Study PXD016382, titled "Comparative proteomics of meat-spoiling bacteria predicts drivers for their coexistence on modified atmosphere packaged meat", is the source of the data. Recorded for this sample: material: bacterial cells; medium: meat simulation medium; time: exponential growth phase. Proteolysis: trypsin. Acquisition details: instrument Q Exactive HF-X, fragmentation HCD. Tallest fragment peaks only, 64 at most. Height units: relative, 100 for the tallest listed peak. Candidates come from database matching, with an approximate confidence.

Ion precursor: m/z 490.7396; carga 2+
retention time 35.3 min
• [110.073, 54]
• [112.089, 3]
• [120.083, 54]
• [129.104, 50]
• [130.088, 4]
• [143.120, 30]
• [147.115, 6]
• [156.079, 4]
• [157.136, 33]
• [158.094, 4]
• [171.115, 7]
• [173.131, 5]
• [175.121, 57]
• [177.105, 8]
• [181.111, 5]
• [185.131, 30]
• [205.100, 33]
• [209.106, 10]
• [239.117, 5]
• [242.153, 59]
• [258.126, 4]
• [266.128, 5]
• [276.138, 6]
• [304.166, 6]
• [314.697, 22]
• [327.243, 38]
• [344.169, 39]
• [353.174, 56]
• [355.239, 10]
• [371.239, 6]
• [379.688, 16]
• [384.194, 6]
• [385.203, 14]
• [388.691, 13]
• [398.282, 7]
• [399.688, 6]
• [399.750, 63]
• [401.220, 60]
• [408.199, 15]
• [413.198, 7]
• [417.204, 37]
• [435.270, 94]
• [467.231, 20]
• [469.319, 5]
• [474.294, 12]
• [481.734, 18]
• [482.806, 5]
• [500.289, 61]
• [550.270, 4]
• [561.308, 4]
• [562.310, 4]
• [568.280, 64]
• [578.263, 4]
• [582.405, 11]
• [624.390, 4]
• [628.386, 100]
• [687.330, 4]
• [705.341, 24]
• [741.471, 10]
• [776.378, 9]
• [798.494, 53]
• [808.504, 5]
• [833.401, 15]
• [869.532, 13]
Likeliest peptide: FGAHTYER
Posterior probability: 0.99
Not ruled out: none close
Modifications: none; Calculated mass: 979.4512 Da; Mass error: +13.7 ppm; Share of listed intensity explained: 41%; Bonds covered: 7 of 7; Specificity: one end was not made by the enzyme; Order not shown by the fragments: none
Peak assignments:
- imm H, 110.07
- imm R-NH3, 112.09
- imm F, 120.08
- y1-NH3, 158.09
- y1, 175.12
- a2, 177.11
- b2, 205.10
- b3-H2O, 258.13
- internal-GAH, 266.13
- b3, 276.14
- y2, 304.17
- y5-H2O++, 344.17
- y5++, 353.17
- y6-H2O++, 379.69
- a4, 385.20
- y6++, 388.69
- y7-H2O++, 408.20
- b4, 413.20
- y7++, 417.20
- y3, 467.23
- precursor-H2O++, 481.73
- y4-H2O, 550.27
- y4, 568.28
- y5-H2O, 687.33
- y5, 705.34
- y6, 776.38
- y7, 833.40